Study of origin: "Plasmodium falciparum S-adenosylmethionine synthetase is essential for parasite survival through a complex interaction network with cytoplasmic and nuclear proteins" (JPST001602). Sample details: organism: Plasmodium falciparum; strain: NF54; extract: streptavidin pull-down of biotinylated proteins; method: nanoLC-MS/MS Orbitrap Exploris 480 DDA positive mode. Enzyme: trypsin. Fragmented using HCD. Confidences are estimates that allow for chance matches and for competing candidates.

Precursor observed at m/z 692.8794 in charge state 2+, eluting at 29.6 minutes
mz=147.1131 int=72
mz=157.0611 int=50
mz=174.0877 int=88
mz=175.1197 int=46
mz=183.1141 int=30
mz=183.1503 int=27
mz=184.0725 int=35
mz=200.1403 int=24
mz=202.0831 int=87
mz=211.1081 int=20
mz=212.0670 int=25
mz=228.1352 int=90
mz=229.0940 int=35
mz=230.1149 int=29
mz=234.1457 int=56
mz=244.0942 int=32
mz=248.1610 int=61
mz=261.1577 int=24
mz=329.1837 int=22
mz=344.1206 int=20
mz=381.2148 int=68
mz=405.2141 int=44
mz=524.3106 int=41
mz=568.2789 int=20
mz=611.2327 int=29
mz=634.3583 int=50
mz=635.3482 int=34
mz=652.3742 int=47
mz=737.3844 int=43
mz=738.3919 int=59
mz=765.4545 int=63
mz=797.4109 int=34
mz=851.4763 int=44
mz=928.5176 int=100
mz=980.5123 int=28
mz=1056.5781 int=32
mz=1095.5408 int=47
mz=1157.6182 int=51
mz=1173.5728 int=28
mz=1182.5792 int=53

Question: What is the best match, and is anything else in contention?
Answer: INTQYIQYITK
Estimated probability: 99%

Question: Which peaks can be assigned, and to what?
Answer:
  147.1131 y1
  200.1403 a2
  211.1081 b2-NH3
  228.1352 b2
  248.1610 y2
  329.1837 b3
  405.2141 int. QYI
  524.3106 y4
  568.2789 int. YIQY
  634.3583 y5-H2O
  635.3482 y5-NH3
  652.3742 y5
  765.4545 y6
  928.5176 y7
  1056.5781 y8
  1157.6182 y9

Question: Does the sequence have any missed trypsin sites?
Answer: None were missed.

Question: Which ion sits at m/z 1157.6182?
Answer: The ion y9 accounts for m/z 1157.6182: the last 9 residues (TQYIQYITK), charge 1+.

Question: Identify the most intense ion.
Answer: mz=928.5176; ion=y7; description=the last 7 residues (YIQYITK), charge 1+